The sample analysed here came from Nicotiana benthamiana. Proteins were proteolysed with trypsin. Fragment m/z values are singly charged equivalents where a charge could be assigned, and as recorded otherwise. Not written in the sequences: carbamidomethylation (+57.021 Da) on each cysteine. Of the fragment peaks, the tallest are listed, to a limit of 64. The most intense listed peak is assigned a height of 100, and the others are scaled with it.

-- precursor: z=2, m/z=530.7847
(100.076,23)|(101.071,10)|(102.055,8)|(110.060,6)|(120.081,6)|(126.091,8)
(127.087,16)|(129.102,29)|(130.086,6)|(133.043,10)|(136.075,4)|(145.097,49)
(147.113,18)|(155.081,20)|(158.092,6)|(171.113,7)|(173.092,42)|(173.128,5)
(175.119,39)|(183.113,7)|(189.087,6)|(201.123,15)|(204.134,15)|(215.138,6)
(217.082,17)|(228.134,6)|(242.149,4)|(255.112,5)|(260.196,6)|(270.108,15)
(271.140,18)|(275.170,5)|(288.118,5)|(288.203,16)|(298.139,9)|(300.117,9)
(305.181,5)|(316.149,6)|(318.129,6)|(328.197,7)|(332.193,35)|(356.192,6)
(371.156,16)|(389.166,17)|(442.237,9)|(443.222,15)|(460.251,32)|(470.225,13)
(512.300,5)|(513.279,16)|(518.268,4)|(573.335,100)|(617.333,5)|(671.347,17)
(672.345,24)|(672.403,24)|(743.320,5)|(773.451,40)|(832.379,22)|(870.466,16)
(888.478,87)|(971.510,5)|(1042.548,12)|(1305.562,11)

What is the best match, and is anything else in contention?
ATDTVIQGAGK (prob. 99%)

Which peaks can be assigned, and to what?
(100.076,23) [none]|(101.071,10) [imm(Q)]|(102.055,8) [none]|(110.060,6) [none]|(120.081,6) [none]|(126.091,8) [none]
(127.087,16) [none]|(129.102,29) [y1-H2O]|(130.086,6) [y1-NH3]|(133.043,10) [none]|(136.075,4) [none]|(145.097,49) [a2]
(147.113,18) [y1]|(155.081,20) [b2-H2O]|(158.092,6) [none]|(171.113,7) [none]|(173.092,42) [b2]|(173.128,5) [int(TV-CO)]
(175.119,39) [none]|(183.113,7) [int(TV-H2O)]|(189.087,6) [int(TD-CO)]|(201.123,15) [int(TV)]|(204.134,15) [y2]|(215.138,6) [none]
(217.082,17) [int(TD)]|(228.134,6) [none]|(242.149,4) [int(IQ)]|(255.112,5) [none]|(260.196,6) [none]|(270.108,15) [b3-H2O]
(271.140,18) [none]|(275.170,5) [y3]|(288.118,5) [b3]|(288.203,16) [none]|(298.139,9) [int(DTV-H2O)]|(300.117,9) [int(TDT-H2O)]
(305.181,5) [none]|(316.149,6) [int(DTV)]|(318.129,6) [int(TDT)]|(328.197,7) [none]|(332.193,35) [y4]|(356.192,6) [none]
(371.156,16) [b4-H2O]|(389.166,17) [b4]|(442.237,9) [none]|(443.222,15) [y5-NH3]|(460.251,32) [y5]|(470.225,13) [b5-H2O]
(512.300,5) [none]|(513.279,16) [none]|(518.268,4) [none]|(573.335,100) [y6]|(617.333,5) [none]|(671.347,17) [none]
(672.345,24) [none]|(672.403,24) [y7]|(743.320,5) [none]|(773.451,40) [y8]|(832.379,22) [none]|(870.466,16) [y9-H2O]
(888.478,87) [y9]|(971.510,5) [y10-H2O]|(1042.548,12) [none]|(1305.562,11) [none]

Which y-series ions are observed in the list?
y1, y2, y3, y4, y5, y6, y7, y8 and y9.

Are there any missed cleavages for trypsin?
No missed sites.